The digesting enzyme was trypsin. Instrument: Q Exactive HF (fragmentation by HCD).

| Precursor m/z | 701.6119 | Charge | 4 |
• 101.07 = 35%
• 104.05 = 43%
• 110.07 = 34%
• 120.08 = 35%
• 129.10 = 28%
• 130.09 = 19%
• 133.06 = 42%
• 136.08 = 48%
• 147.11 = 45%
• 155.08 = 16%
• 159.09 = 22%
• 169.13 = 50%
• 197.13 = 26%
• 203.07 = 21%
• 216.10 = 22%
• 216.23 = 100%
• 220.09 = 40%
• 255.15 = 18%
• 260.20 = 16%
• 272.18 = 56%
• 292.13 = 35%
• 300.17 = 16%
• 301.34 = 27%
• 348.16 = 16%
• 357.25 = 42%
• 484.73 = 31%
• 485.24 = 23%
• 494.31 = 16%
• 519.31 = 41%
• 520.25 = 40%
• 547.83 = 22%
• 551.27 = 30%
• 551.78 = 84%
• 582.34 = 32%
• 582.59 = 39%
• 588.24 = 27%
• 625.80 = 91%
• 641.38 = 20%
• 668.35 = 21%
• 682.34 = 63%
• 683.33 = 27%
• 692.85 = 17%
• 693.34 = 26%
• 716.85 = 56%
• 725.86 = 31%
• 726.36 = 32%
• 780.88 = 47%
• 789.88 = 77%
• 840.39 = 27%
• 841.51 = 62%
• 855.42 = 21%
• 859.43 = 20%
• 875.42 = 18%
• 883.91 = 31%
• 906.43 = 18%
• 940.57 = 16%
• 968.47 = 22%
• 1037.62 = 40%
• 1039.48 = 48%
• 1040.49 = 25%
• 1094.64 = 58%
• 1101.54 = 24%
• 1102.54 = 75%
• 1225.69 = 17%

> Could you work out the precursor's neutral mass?
2802.418 Da. Working: subtract the proton mass 1.00728 from the m/z, then multiply by 4.

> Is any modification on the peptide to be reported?
No modifications to list.

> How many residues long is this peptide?
26 amino acid residues.

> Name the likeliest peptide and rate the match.
TTRDQTHQAPGGLSQMGPVSLFHPLK (confidence 99%)

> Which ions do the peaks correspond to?
625.80 b12(2+); 789.88 b15(2+); 682.34 b13(2+); 841.51 y7; 1094.64 y10; 716.85 b14-H2O(2+); 169.13 int. PV-CO; 1039.48 b9; 780.88 b15-H2O(2+); 147.11 y1; 104.05 imm. M; 357.25 y3; 519.31 y9(2+); 1037.62 y9; 520.25 b9(2+); 101.07 imm. Q; 120.08 imm. F; 110.07 imm. H; 726.36 b14(2+) 13C; 725.86 b14(2+); 883.91 b17(2+); 484.73 b8(2+); 129.10 y1-H2O; 840.39 b7; 197.13 int. PV; 216.10 int. SQ; 547.83 y10(2+); 968.47 b8; 855.42 b16(2+); 641.38 y5; 130.09 y1-NH3; 1225.69 y11; 940.57 y8; 260.20 y2; 494.31 y4; 155.08 int. PG

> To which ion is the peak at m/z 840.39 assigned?
That peak, m/z 840.39, is b7: the first 7 residues (TTRDQTH), charge 1+.

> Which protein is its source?
Voltage-dependent N-type calcium channel subunit alpha-1B (Cacna1b, O55017), residues 1860 to 1885.

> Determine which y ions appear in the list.
y1, y2, y3, y4, y5, y7, y8, y9, y10 and y11.

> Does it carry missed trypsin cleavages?
1 missed: after R3.